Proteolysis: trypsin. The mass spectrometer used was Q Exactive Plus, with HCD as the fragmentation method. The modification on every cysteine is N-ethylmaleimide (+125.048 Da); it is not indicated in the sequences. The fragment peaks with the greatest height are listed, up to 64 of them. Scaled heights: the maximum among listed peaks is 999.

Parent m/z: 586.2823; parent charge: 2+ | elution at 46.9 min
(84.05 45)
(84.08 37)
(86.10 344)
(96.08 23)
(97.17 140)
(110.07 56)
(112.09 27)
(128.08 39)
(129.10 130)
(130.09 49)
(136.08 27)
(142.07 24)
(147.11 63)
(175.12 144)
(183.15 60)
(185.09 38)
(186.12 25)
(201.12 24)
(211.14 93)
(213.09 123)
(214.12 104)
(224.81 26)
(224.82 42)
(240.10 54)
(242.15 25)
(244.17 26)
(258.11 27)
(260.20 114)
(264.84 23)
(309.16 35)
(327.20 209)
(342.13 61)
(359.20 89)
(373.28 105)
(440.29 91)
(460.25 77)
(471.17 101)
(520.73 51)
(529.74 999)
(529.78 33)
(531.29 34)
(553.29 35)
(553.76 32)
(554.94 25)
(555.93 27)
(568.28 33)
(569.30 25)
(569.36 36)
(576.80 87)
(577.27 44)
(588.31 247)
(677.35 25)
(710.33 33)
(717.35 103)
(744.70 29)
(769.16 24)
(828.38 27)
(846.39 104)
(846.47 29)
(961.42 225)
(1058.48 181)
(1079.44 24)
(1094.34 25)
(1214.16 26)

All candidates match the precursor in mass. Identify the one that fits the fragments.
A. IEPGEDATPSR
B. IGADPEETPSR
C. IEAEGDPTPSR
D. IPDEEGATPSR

Option D: IPDEEGATPSR. b and y ions with a match: 6 for A, 6 for B, 5 for C and 11 for D.

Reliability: confident
Peak identities: 529.74 is y10²⁺; 86.10 is immonium L/I; 588.31 is y6; 961.42 is y9; 1058.48 is y10; 175.12 is y1; 213.09 is int PD; 846.39 is y8; 717.35 is y7; 471.17 is int PDEE; 211.14 is b2; 359.20 is y3; 460.25 is y4; 342.13 is int PDE; 183.15 is a2; 240.10 is int EGA-H2O; 520.73 is y10-H2O²⁺; 84.05 is immonium E-H2O; 185.09 is int PS; 531.29 is y5; 828.38 is y8-H2O; 258.11 is int EGA; 112.09 is immonium R-NH3